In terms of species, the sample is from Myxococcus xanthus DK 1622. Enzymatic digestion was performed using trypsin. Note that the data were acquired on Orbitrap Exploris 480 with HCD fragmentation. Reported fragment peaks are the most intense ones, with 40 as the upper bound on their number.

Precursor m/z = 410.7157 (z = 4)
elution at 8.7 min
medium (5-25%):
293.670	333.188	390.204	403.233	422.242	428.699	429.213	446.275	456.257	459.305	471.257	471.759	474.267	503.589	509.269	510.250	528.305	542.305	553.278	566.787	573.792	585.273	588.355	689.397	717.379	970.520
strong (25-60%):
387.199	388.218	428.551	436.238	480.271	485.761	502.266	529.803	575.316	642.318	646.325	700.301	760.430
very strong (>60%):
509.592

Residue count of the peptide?
15 residues long.

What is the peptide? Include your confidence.
1) LGSVHEGQEKEISAR (prob. 99%)

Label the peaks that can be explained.
333.19 [y3], 428.55 [y11^3], 446.28 [y4], 471.76 [y8-H2O^2], 509.27 [y9^2], 509.59 [y14^3], 573.79 [y10^2], 575.32 [y5], 642.32 [y11^2]

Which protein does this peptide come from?
Uncharacterized protein (MXAN_1359, Q1DCK7), residues 137 to 151.